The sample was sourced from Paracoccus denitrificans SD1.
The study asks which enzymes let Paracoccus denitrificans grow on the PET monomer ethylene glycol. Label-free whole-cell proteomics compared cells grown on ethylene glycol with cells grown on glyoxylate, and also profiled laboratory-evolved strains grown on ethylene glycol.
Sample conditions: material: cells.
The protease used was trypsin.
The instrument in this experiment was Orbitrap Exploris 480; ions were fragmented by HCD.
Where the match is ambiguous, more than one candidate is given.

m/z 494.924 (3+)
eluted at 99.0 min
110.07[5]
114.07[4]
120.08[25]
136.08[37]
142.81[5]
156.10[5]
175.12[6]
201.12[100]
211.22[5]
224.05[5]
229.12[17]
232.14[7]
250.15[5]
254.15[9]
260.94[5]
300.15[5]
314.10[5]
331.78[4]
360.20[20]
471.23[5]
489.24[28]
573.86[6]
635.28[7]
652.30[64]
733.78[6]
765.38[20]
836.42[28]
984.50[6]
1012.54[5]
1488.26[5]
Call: DIASLFALYEQGR (near certain)
PTMs: none
Chemical formula: C67H103N17O21
Matched intensity: 81%
Bond coverage: 9 of 12
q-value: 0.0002
Source protein: Alcohol dehydrogenase, zinc-binding domain protein (Pden_1389, A1B1U6)
Position in protein: 276-288
Matched peaks: imm. F 120.08, imm. Y 136.08, y1 175.12, a2 201.12, b2 229.12, y2 232.14, b3 300.15, y3 360.20, y4-H2O 471.23, y4 489.24, y5-NH3 635.28, y5 652.30, y6 765.38, y7 836.42